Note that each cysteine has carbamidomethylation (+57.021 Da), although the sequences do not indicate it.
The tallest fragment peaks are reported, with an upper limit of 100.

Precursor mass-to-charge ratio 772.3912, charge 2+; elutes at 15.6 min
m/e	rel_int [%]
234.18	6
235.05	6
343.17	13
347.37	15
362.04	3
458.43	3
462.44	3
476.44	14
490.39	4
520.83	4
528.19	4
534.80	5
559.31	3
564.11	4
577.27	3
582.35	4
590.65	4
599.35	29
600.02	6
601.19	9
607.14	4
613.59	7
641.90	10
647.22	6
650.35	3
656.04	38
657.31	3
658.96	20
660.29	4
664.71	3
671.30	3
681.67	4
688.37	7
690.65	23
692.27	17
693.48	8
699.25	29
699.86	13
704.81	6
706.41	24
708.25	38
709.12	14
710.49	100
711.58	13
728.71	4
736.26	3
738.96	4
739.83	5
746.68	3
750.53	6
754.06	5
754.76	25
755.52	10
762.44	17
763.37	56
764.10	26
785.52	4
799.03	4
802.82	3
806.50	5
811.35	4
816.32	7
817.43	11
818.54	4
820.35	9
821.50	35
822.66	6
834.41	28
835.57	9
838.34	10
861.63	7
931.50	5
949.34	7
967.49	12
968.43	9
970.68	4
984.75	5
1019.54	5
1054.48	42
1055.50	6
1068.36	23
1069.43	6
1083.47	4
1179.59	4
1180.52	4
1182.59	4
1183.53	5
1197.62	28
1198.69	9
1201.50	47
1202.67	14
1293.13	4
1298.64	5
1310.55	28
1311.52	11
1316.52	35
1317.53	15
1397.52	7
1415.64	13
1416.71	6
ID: KVDFSEQPHELSK (99%)
PTMs: none
Precursor mass error: +0.0 ppm
Intensity explained: 70%
Residues whose order the peaks leave open: S12-K13
Fragment matches: 710.49 is y_6; 763.37 is prec-H2O²⁺; 1201.50 is y_10; 1054.48 is y_9; 708.25 is y_12²⁺; 656.04 is b_11²⁺; 821.50 is y_7-NH3; 1316.52 is y_11; 599.35 is b_10²⁺; 699.25 is b_12²⁺ or y_12-H2O²⁺; 1310.55 is b_11; 834.41 is b_7; 1197.62 is b_10; 706.41 is b_6; 1068.36 is b_9; 658.96 is y_11²⁺; 347.37 is y_3; 1317.53 is y_11 M+1; 476.44 is y_4; 1202.67 is y_10 M+1; 711.58 is y_6 M+1; 1415.64 is y_12; 343.17 is b_3; 967.49 is y_8; 1311.52 is b_11 M+1; 817.43 is b_7-NH3; 838.34 is y_7; 601.19 is y_10²⁺; 835.57 is b_7 M+1; 1198.69 is b_10 M+1; 820.35 is y_7-H2O; 816.32 is b_7-H2O; 688.37 is b_6-H2O; 1055.50 is y_9 M+1; 1416.71 is y_12 M+1; 234.18 is y_2; 1069.43 is b_9 M+1; 822.66 is y_7-NH3 M+1; 1183.53 is y_10-H2O; 1298.64 is y_11-H2O; 931.50 is b_8; 490.39 is b_4; 1180.52 is b_10-NH3; 1179.59 is b_10-H2O; 818.54 is b_7-NH3 M+1; 559.31 is b_5-H2O; 577.27 is b_5

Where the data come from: The study covers Acetobacterium wieringae and Anaerotignum neopropionicum DSM 3847. The study asks how a synthetic co-culture of the carboxydotrophic acetogen Acetobacterium wieringae strain JM and the propionigenic Anaerotignum neopropionicum converts carbon monoxide into propionate. Co-cultures grown on CO with acetate were sampled for proteomics at the acetogenic phase (day 4) and at later propionigenic phases (days 11 and 15); gel lanes were cut into slices and measured separately. Experimental condition: strain: Acetobacterium wieringae strain JM + Anaerotignum neopropionicum DSM 3847; material: cell pellet; treatment: carbon monoxide with 20 mM acetate; medium: basal medium with 1 mM formate, 0.1 g/L yeast extract, 20 mM acetate, CO/N2/CO2 (50:30:20) headspace; time: day 4; extract: SDS lysate, in-gel trypsin digest; fraction: gel slice 2. Digestion: trypsin. Setup: LTQ Orbitrap, CID. Fragments were measured at unit resolution, so match them within 0.5 m/z.